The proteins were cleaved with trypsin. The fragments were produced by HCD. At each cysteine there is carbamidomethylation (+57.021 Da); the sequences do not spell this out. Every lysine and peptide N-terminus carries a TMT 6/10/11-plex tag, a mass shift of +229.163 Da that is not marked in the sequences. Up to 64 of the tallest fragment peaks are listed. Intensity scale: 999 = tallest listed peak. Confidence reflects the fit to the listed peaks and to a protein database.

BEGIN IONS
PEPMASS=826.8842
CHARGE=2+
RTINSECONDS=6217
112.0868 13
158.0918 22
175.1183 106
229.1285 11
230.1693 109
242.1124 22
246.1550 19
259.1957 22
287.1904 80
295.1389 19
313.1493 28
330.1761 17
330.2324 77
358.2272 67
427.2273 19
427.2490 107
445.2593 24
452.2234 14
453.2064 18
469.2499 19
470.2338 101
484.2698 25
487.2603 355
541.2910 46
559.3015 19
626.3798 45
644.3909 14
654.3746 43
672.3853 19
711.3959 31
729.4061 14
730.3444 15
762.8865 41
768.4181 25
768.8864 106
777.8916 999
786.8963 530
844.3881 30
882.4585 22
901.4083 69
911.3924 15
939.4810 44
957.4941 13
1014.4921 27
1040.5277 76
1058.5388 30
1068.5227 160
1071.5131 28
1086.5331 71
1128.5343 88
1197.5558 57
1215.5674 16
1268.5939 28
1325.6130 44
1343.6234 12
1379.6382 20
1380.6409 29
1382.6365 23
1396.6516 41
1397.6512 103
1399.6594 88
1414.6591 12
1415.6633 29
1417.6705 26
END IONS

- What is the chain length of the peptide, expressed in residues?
  The peptide has 17 residues.

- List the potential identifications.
  GAS[+79.9663]GGLGGGGGEPGSAR 0.99

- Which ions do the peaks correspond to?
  {"imm R-NH3": 112.0868, "y1-NH3+": 158.0918, "y1+": 175.1183, "y2-NH3+": 229.1285, "cleaved tag": 230.1693, "internal PGS": 242.1124, "y2+": 246.1550, "a1+": 259.1957, "b1+": 287.1904, "internal PGSA": 313.1493, "a2+": 330.2324, "b2+": 358.2272, "b3-H3PO4+": 427.2490, "y5-H2O+": 469.2499, "y5-NH3+": 470.2338, "b4-H3PO4+": 484.2698, "y5+": 487.2603, "b5-H3PO4+": 541.2910, "b6-H3PO4+": 654.3746, "b7-H3PO4+": 711.3959, "y8+": 730.3444, "b8-H3PO4+": 768.4181, "p-H3PO4++": 777.8916, "y10+": 844.3881, "b10-H3PO4+": 882.4585, "y11+": 901.4083, "b11-H3PO4+": 939.4810, "y12+": 1014.4921, "b12-H3PO4+": 1068.5227, "y13+": 1071.5131, "y14+": 1128.5343, "y15-H3PO4+": 1197.5558, "y16-H3PO4+": 1268.5939}

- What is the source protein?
  Uncharacterized protein (CHLRE_13g564500v5, A0A2K3CZ84), residues 766 to 782.